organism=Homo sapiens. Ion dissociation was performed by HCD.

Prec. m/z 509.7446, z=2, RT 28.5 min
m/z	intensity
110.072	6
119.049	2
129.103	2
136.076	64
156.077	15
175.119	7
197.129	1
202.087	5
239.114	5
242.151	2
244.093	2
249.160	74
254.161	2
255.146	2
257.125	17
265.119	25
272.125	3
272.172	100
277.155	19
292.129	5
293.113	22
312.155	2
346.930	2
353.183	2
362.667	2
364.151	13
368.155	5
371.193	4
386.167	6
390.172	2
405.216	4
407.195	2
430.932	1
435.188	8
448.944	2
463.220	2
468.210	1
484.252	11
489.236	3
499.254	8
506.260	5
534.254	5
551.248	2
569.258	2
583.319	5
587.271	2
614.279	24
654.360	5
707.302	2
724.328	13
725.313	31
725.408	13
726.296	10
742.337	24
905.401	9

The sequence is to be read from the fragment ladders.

The precursor, m/z 509.7446 with charge state 2+, has neutral mass 1017.475 Da.

Here is the y series, read from the C-terminus and starting from water plus a proton (19.018):
y1 156.077: +137.059 = H
y2 257.125: +101.048 = T
y3 386.167: +129.042 = E
y4 499.254: +113.087 = L/I
y5 614.279: +115.025 = D
y6 742.337: +128.058 = Q
y7 905.401: +163.064 = Y
What remains between the final y ion and the whole peptide (MH+)? 113.08 = L/I

With a proton (1.007) as the starting point, the b ladder from the N-terminus reads:
b2 277.155: +276.148 = tentatively L/I + Y, order unknown
b3 405.216: +128.061 = Q

This spectrum was matched to LYQDLETH, which has a computed mass of 1017.477 Da. The steps do not tell L from I, so the letters chosen there are not shown by the ladders.

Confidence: 99%
Identified fragments:
- 110.072: Imm-H
- 136.076: Imm-Y
- 156.077: y1
- 239.114: y2-H2O
- 244.093: int QD
- 249.160: a2
- 257.125: y2
- 277.155: b2
- 292.129: int YQ
- 362.667: y6-H2O^2+
- 368.155: y3-H2O
- 386.167: y3
- 405.216: b3
- 499.254: y4
- 614.279: y5
- 724.328: y6-H2O
- 725.313: y6-NH3
- 742.337: y6
- 905.401: y7